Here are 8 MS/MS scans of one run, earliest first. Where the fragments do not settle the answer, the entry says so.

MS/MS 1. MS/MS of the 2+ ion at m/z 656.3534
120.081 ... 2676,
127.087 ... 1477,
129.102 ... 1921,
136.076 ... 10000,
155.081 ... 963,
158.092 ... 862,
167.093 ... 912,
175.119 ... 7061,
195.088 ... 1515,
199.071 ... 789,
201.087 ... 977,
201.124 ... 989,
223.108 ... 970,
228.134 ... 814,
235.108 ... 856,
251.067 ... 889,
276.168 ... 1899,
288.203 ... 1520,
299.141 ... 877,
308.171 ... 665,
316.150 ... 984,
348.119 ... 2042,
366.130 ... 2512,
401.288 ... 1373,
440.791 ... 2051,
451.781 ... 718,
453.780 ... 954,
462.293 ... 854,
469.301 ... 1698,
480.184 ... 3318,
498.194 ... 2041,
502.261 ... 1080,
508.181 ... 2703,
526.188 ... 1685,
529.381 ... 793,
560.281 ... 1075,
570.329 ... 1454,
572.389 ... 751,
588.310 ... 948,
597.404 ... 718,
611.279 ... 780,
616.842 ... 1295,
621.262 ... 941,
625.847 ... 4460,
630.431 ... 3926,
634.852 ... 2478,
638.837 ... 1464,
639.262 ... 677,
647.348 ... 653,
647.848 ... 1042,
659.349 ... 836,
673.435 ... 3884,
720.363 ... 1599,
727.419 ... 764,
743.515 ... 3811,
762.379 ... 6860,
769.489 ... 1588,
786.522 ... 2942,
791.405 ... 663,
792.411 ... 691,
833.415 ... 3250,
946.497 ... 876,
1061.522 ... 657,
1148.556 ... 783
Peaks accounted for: 175.12 y1 +R | 288.20 y2 +L | 401.29 y3 +L | 572.39 y4 +K[Carbamyl] | 673.44 y5 +T | 786.52 y6 +L | 462.29 y7^2 +H | 526.19 b5 | 158.09 y1-NH3 | 769.49 y6-NH3 | 453.78 y7-NH3^2 | 199.07 b2-H2O | 508.18 b5-H2O | 621.26 b6-H2O | 498.19 a5 | 647.35 prec-H2O^2 | 647.85 prec-NH3^2 | 308.17 GHL internal
Leading candidate: ESDGHLTK[Carbamyl]LLR
Posterior probability: 90%
Molecular formula: C55H94N18O19 | Theoretical neutral mass: 1310.6943 Da | Precursor mass error: -1.5 ppm | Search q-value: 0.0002 | Precursor neutral mass: 1310.692 Da | Order taken from the database: E1-G4

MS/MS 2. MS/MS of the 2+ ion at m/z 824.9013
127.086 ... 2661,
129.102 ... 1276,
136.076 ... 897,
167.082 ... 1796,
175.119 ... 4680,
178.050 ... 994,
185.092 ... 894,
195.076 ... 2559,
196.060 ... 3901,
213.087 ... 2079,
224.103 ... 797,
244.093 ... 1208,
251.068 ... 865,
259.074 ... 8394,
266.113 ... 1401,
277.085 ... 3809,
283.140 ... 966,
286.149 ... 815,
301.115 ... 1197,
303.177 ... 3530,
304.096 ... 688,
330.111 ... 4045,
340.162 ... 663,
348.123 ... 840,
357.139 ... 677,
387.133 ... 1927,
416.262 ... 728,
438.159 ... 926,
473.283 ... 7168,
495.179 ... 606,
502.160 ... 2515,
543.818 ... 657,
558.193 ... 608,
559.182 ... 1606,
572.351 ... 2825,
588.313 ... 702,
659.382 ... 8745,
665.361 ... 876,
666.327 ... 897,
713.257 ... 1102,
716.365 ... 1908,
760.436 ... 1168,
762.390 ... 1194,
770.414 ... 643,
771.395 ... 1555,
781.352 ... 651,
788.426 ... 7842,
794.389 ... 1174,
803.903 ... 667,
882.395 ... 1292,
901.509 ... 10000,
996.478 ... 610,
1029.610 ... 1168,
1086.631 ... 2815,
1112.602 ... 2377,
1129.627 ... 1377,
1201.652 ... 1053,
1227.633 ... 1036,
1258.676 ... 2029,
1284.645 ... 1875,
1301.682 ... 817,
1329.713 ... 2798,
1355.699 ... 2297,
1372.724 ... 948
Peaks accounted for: no assignments
Leading candidate: no peptide assigned
Precursor neutral mass: 1647.788 Da

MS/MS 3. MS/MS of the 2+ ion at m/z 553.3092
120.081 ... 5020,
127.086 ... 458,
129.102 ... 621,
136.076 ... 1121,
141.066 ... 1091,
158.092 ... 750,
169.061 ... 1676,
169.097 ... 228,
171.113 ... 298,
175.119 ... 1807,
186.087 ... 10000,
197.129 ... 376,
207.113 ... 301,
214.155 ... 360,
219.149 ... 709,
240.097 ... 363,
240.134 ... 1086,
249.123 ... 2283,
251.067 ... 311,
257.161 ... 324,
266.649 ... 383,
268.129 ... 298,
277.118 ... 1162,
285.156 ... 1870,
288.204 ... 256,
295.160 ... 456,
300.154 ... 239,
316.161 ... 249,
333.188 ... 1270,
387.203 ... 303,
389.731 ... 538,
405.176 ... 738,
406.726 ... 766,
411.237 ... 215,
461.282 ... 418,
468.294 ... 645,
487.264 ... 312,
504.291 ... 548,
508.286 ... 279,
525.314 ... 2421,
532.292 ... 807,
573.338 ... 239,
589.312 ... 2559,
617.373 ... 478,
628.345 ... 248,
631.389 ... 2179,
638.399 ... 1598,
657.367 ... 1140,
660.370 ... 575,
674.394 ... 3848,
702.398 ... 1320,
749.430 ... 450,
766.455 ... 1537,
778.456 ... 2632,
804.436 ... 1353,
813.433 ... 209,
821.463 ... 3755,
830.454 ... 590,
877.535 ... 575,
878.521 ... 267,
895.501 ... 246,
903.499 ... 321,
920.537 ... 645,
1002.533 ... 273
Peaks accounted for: 175.12 y1 +R | 333.19 y3 +GT | 504.29 y4 +K[Carbamyl] | 617.37 y5 +L | 674.39 y6 +G | 821.46 y7 +F | 411.24 y7^2 | 920.54 y8 +V | 186.09 b2 +AN | 285.16 b3 +V | 830.45 b8 | 316.16 y3-NH3 | 487.26 y4-NH3 | 657.37 y6-NH3 | 804.44 y7-NH3 | 903.50 y8-NH3 | 169.06 b2-NH3 | 268.13 b3-NH3 | 813.43 b8-NH3 | 406.73 b8-H2O^2 | 158.09 a2 | 257.16 a3 | 171.11 GL internal | 120.08 imm. F
Leading candidate: ANVFGLK[Carbamyl]GTR
Posterior probability: 90%
Molecular formula: C48H80N16O14 | Theoretical neutral mass: 1104.6040 Da | Precursor mass error: -0.1 ppm | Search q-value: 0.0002 | Precursor neutral mass: 1104.604 Da | Order taken from the database: A1-N2

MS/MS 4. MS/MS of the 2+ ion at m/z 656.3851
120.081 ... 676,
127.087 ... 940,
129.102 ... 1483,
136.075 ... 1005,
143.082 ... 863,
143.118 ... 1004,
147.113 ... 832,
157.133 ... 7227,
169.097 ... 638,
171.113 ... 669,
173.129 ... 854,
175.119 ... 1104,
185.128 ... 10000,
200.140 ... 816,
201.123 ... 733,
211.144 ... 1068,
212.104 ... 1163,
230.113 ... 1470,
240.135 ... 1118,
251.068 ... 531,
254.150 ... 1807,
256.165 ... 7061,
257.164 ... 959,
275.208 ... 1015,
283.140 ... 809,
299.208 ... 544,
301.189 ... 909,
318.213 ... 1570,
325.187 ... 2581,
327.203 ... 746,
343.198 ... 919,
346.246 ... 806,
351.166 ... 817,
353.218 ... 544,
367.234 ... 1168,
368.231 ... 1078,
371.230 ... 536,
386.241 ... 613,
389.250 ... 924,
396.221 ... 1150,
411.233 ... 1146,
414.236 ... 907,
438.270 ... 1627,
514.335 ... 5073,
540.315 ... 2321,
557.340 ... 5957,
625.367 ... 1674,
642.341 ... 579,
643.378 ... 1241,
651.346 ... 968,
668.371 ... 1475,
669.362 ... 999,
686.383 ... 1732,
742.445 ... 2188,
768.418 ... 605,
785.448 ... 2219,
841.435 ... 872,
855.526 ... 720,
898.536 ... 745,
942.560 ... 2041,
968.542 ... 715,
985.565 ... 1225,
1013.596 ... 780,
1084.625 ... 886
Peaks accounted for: 147.11 y1 +K | 318.21 y2 +K[Carbamyl] | 389.25 y3 +A | 557.34 y5 +PA | 686.38 y6 +E | 785.45 y7 +V | 898.54 y8 +L | 985.57 y9 +S | 185.13 b2 +AL | 256.17 b3 +A | 327.20 b4 +A | 414.24 b5 +S | 129.10 y1-H2O | 301.19 y2-NH3 | 540.32 y5-NH3 | 668.37 y6-H2O | 669.36 y6-NH3 | 768.42 y7-NH3 | 968.54 y9-NH3 | 396.22 b5-H2O | 157.13 a2 | 299.21 a4 | 386.24 a5 | 143.08 AA internal | 169.10 PA internal | 173.13 SL-CO internal | 201.12 SL internal | 212.10 AAS-H2O internal | 230.11 AAS internal | 240.14 PAA internal | 343.20 LAAS internal | 371.23 ASLV internal | 411.23 PAAK[Carbamyl] internal
Leading candidate: ALAASLVEPAAK[Carbamyl]K
Posterior probability: 90%
Molecular formula: C58H102N16O18 | Theoretical neutral mass: 1310.7558 Da | Precursor mass error: -0.1 ppm | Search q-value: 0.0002 | Precursor neutral mass: 1310.756 Da | Order taken from the database: A1-L2, P9-A10

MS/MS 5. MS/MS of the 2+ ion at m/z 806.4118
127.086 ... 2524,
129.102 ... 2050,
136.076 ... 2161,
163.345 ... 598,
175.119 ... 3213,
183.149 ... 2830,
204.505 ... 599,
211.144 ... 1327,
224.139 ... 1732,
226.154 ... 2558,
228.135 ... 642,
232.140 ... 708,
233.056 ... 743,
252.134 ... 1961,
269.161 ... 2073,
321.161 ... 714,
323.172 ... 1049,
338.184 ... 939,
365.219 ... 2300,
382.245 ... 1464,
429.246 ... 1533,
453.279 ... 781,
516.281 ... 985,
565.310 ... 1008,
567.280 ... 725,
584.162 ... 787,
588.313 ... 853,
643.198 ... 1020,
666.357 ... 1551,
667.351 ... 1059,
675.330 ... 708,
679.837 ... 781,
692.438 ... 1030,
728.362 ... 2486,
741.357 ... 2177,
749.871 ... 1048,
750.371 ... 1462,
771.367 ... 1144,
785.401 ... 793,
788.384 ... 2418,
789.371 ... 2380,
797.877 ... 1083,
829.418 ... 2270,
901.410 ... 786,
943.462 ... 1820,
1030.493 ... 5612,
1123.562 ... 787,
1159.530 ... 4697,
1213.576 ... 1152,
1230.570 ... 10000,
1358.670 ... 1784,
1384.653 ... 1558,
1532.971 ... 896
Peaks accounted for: 175.12 y1 +R | 338.18 y2 +Y | 565.31 y4 +NI | 666.36 y5 +T | 829.42 y6 +Y | 943.46 y7 +N | 1030.49 y8 +S | 1159.53 y9 +E | 1230.57 y10 +A | 749.87 y12^2 +PK[Carbamyl] | 211.14 b2 +LP | 382.25 b3 +K[Carbamyl] | 453.28 b4 +A | 1384.65 y11-NH3 | 741.36 y12-NH3^2 | 365.22 b3-NH3 | 183.15 a2 | 228.14 NI internal | 269.16 PK[Carbamyl] internal | 136.08 imm. Y | 750.37 y12^2+i
Leading candidate: LPK[Carbamyl]AESNYTNIYR
Posterior probability: 60%
Not ruled out: [Carbamyl]-LPKAESNYTNIYR, probability 25%
The peaks do not settle the modification site.
Precursor neutral mass: 1610.809 Da

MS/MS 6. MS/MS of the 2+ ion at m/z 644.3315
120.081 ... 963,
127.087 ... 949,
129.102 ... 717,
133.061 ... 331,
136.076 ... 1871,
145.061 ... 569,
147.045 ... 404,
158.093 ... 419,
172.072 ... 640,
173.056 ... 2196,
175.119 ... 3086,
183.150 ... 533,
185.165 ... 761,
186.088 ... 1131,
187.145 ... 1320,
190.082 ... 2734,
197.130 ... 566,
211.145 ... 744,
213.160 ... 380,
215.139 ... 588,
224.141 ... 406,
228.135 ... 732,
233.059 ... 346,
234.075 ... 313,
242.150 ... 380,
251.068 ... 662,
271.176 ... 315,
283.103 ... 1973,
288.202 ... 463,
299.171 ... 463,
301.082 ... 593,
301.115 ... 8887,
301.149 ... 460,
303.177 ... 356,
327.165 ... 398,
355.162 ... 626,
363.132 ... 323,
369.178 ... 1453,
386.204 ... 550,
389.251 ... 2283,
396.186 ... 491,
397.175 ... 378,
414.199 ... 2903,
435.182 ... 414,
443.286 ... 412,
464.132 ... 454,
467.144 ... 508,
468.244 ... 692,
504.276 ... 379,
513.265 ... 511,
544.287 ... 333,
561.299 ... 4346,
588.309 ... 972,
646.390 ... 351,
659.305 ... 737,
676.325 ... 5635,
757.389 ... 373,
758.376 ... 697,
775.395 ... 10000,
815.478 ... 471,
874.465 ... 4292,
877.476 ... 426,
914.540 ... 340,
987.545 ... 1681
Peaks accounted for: 175.12 y1 +R | 288.20 y2 +I | 389.25 y3 +T | 504.28 y4 +D | 561.30 y5 +G | 676.33 y6 +N[Deamidated] | 775.40 y7 +V | 874.47 y8 +V | 987.55 y9 +L | 173.06 b2 +DG | 301.12 b3 +Q | 414.20 b4 +L | 513.27 b5 +V | 158.09 y1-NH3 | 271.18 y2-NH3 | 659.31 y6-NH3 | 757.39 y7-H2O | 758.38 y7-NH3 | 283.10 b3-H2O | 396.19 b4-H2O | 397.18 b4-NH3 | 145.06 a2 | 386.20 a4 | 185.17 LV-CO internal | 186.09 GQ internal | 187.15 TI-CO internal | 197.13 TI-H2O internal | 213.16 LV internal | 215.14 TI internal | 242.15 QL internal | 299.17 GQL internal
Leading candidate: DGQLVVN[Deamidated]GDTIR
Posterior probability: 99%
Molecular formula: C53H90N16O21 | Theoretical neutral mass: 1286.6466 Da | Precursor mass error: +1.4 ppm | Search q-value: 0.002 | Precursor neutral mass: 1286.648 Da | Order taken from the database: D1-G2

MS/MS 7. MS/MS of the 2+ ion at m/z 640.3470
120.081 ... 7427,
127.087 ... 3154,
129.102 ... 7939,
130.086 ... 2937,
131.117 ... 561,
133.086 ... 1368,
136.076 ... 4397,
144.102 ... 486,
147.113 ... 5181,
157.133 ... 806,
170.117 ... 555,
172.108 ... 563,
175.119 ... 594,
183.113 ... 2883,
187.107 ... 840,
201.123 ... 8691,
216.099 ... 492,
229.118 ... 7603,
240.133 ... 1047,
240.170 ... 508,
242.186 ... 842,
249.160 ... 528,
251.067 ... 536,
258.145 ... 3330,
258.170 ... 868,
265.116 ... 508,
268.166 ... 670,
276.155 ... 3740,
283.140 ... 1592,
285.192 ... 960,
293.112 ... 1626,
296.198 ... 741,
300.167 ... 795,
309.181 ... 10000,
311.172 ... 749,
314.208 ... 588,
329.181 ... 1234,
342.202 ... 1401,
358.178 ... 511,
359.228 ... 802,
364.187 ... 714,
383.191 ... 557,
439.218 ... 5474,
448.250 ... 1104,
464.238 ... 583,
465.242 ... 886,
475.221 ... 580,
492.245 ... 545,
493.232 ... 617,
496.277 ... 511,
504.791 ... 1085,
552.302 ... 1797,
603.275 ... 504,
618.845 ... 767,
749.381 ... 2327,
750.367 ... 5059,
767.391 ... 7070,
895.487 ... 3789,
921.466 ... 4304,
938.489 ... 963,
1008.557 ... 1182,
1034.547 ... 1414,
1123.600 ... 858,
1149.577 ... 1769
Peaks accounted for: no assignments
Leading candidate: none found
Precursor neutral mass: 1278.679 Da

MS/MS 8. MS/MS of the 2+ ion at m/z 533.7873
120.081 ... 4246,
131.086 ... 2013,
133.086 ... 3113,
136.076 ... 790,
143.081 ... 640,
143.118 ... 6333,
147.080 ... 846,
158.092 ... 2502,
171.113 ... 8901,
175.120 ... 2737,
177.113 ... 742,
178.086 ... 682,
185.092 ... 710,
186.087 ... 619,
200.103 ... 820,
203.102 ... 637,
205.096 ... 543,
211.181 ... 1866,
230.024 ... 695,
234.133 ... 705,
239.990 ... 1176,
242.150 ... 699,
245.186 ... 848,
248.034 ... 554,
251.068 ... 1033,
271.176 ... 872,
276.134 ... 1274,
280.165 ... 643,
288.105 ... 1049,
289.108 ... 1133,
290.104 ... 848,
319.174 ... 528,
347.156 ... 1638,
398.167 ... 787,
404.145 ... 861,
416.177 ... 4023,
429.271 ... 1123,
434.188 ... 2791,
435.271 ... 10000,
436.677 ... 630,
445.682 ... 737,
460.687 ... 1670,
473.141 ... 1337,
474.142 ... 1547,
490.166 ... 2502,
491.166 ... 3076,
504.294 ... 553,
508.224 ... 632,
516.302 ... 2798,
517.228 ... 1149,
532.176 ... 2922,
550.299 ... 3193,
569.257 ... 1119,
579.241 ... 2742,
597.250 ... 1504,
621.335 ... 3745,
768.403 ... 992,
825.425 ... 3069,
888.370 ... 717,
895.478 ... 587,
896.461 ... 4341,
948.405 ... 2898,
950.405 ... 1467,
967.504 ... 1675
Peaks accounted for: 175.12 y1 +R | 435.27 y3 +FL | 550.30 y4 +N[Deamidated] | 621.34 y5 +A | 768.40 y6 +F | 825.43 y7 +G | 896.46 y8 +A | 967.50 y9 +A | 171.11 b2 +VA | 242.15 b3 +A | 158.09 y1-NH3 | 271.18 y2-NH3 | 143.12 a2 | 143.08 AA internal | 200.10 AAG internal | 205.10 GF internal | 276.13 AGF internal | 120.08 imm. F
Leading candidate: VAAGFAN[Deamidated]FLR
Posterior probability: 99%
Molecular formula: C50H75N13O13 | Theoretical neutral mass: 1065.5607 Da | Precursor mass error: -0.6 ppm | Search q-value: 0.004 | Precursor neutral mass: 1065.560 Da | Order taken from the database: F8-L9

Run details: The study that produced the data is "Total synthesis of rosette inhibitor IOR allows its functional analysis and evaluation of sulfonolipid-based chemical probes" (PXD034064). Cleavage enzyme: trypsin.